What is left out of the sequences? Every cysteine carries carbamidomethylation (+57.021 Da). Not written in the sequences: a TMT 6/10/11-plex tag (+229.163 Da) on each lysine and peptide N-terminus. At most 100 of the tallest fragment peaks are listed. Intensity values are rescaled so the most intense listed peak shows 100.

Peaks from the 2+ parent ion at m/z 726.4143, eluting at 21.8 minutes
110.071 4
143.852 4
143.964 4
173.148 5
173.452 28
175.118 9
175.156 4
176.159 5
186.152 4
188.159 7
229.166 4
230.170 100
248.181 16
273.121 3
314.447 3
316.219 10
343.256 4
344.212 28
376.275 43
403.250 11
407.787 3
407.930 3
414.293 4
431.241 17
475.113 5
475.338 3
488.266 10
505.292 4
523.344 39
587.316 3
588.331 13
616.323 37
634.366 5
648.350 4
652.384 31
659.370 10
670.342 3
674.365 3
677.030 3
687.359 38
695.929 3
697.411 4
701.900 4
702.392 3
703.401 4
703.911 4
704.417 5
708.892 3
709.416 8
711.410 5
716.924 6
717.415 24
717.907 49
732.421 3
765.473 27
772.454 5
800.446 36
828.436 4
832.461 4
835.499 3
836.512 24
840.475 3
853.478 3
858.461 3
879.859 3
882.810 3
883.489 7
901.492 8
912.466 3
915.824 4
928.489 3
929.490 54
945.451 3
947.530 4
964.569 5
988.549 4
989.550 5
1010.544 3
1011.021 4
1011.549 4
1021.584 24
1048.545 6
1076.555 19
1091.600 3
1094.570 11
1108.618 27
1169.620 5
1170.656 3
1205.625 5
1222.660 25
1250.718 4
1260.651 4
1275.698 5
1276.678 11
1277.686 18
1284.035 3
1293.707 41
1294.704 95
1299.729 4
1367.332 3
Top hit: NSGQALEFK (tentative); or NSGQAIEFK (tentative)
The sequence fits with Ile and with Leu.
Precursor neutral mass: 1450.814 Da
Peak identities, assuming the first:
cleaved tag	230.170
SGQ internal	273.121
a1+	316.219
b1+	344.212
y1+	376.275
a2+	403.250
b2+	431.241
b3+	488.266
y2+	523.344
a4+	588.331
b4+	616.323
y3+	652.384
a5+	659.370
b5-NH3+	670.342
b5+	687.359
prec-H2O++	717.415
prec-NH3++	717.907
y4+	765.473
a6+	772.454
b6+	800.446
y5+	836.512
a7+	901.492
b7-NH3+	912.466
b7+	929.490
y6-NH3+	947.530
y6+	964.569
y7+	1021.584
b8+	1076.555
y8-NH3+	1091.600
y8+	1108.618

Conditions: Sample source (organism): Arabidopsis thaliana. The sample: material: seedling. Proteins were proteolysed with trypsin. MS2 spectra: HCD, acquired on Q Exactive.